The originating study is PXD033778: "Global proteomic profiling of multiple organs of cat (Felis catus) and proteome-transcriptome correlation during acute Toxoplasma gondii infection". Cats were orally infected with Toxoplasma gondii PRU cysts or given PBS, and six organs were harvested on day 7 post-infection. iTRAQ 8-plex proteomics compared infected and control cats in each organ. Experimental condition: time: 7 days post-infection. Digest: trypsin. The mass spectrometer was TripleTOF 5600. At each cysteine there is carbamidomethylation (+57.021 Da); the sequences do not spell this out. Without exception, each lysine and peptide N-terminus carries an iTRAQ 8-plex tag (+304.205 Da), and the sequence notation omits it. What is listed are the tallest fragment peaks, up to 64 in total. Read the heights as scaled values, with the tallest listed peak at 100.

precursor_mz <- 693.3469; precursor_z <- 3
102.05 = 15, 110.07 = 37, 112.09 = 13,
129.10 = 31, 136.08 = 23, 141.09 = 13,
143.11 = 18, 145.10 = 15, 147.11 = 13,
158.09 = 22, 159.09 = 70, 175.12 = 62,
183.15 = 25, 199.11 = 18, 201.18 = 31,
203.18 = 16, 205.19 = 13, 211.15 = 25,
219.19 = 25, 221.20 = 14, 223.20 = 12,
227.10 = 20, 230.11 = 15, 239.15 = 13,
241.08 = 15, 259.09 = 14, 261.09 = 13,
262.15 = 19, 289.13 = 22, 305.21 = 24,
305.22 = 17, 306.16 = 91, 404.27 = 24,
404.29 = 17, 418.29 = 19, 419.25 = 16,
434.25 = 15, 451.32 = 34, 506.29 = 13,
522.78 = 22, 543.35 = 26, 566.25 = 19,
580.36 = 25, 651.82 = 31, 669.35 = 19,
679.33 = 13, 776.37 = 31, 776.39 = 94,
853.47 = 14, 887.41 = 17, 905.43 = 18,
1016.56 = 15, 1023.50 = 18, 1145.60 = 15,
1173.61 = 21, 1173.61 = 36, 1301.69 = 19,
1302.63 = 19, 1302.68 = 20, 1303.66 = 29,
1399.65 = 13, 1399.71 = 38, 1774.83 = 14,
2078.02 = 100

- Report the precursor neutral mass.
  That works out to 2077.019 Da: (m/z − 1.00728) × 3.

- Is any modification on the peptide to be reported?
  No modification to report.

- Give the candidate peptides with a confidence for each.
  VRPEEEEEPLMEMR
Match confidence: 99%

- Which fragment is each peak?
  2078.02 is p, 776.39 is y6, 306.16 is y2, 175.12 is y1, 1399.71 is b9, 651.82 is b8^2+, 543.35 is b2-NH3, 289.13 is y2-NH3, 158.09 is y1-NH3, 522.78 is b6^2+, 1173.61 is b7, 566.25 is y4, 1302.63 is b8, 905.43 is y7, 404.29 is b1, 887.41 is y7-H2O, 102.05 is imm E, 112.09 is imm R-NH3, 679.33 is y5

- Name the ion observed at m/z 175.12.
  m/z 175.12 represents y1, namely the last residue (R), charge 1+.